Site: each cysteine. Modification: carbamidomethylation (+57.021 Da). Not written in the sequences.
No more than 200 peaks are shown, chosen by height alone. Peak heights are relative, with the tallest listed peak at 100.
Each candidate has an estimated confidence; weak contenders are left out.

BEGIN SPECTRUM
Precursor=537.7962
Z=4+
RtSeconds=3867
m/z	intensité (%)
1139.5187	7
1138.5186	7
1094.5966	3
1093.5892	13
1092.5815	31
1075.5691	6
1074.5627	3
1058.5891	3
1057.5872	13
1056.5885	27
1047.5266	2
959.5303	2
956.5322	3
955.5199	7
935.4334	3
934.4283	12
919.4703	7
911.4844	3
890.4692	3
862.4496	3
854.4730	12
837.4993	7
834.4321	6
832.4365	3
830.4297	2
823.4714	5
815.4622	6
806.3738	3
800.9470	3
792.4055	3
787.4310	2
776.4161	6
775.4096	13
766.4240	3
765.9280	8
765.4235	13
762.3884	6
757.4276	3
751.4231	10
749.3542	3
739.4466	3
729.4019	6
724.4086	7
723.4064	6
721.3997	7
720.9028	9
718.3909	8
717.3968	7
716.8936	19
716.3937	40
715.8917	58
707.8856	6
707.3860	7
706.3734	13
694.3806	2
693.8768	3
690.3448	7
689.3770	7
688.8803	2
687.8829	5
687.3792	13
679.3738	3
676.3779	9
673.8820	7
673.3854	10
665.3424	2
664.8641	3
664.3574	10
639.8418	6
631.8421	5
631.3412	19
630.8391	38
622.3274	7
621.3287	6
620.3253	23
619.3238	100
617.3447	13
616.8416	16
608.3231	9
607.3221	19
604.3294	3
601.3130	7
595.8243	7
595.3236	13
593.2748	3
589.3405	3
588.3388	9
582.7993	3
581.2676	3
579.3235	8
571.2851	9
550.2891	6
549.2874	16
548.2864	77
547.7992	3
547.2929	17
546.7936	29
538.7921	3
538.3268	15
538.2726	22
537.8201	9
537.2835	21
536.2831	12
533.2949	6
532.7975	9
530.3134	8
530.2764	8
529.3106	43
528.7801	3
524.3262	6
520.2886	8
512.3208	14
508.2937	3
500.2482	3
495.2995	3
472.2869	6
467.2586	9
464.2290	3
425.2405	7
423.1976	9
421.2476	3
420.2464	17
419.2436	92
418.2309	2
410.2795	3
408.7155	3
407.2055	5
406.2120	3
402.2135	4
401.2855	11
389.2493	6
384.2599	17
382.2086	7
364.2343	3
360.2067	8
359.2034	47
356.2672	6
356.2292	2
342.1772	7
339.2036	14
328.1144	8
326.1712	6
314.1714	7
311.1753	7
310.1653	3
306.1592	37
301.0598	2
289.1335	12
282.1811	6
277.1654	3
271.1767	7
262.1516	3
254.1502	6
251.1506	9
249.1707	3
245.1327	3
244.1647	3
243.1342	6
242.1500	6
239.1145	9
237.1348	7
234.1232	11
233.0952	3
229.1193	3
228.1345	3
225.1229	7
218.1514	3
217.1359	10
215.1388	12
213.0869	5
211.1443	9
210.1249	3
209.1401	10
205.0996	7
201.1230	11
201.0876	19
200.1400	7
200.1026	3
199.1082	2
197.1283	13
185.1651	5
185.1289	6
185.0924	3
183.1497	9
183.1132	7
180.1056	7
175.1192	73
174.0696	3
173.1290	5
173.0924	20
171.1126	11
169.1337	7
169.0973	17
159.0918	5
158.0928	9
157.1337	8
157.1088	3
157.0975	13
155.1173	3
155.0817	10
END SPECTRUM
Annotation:
619.32: y5
419.24: y3
548.29: y4
175.12: y1
715.89: b14++
630.84: b12++
306.16: y2
1092.58: b10
546.79: b10++
1056.59: y10
620.33: y5 isotope
173.09: int(AE-CO)
631.34: b12++ isotope
201.09: int(AE)
384.26: b4
420.25: y3 isotope
169.10: int(PA)
547.29: b10++ isotope
549.29: y4 isotope
339.20: int(PAIG)
512.32: b5
775.41: y7
1057.59: y10 isotope
157.10: int(GV)
595.32: b11++
687.38: b13++
1093.59: b10 isotope
765.42: b15++
289.13: y2-NH3
854.47: b8
215.14: int(EL-CO)
171.11: int(IG)
217.14: int(LM-CO)
158.09: y1-NH3
239.11: int(TH)
530.28: y4-H2O
157.13: int(AI-CO)
765.93: b15++ isotope
718.39: y6
520.29: y10-NH3++
595.82: b11++ isotope
183.11: b2-NH3
314.17: int(AEL)
225.12: int(EL-H2O)
601.31: y5-H2O
271.18: b3
200.14: b2
622.33: b12-NH3++
955.52: b9
621.33: y5 2nd isotope
282.18: int(PAI)
762.39: y14++
550.29: y4 2nd isotope
243.13: int(EL)
185.13: int(AI)
356.27: a4
254.15: b3-NH3
776.42: y7 isotope
242.15: int(IQ)
631.84: b12++ 2nd isotope
407.21: int(THPA)
687.88: b13++ isotope
402.21: y3-NH3
1058.59: y10 2nd isotope
766.42: b15++ 2nd isotope
310.17: y5++
228.13: int(LN)
800.95: b16++
739.45: b7
157.11: y1-H2O
1094.60: b10 2nd isotope
1074.56: b10-H2O
421.25: y3 2nd isotope
547.80: b10++ 2nd isotope
245.13: int(LM)
210.12: y3++
959.53: y9
Sequence: KAAIQLNDTHPAIGVAELMR
Confidence in the match: firm, 99%
Competing matches: -
Modifications: none
Formula: C93H158N28O28S
Calculated monoisotopic mass: 2147.1521 Da
Precursor mass error: +1.7 ppm
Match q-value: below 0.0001
Protein match: Alpha-1,4 glucan phosphorylase (glgP, Q1D055)
Position in protein: 333-352
Species: Myxococcus xanthus
Observed mass: 2147.156 Da
Order not shown by the fragments: K1-A2
Looks chimeric with: VPLTPASGVAQAVEAAK (3+, m/z 536.97): b2 197.13, y2 218.15, y4 418.23, y6 588.34, y7 716.39, b8 723.41, y8 787.43

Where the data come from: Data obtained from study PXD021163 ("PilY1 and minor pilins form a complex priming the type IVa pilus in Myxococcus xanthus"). Organism(s): Myxococcus xanthus DK 1622. Sample conditions: strain: DK1622 derivative. Proteins were proteolysed with trypsin. The experiment used Q Exactive as its mass spectrometer.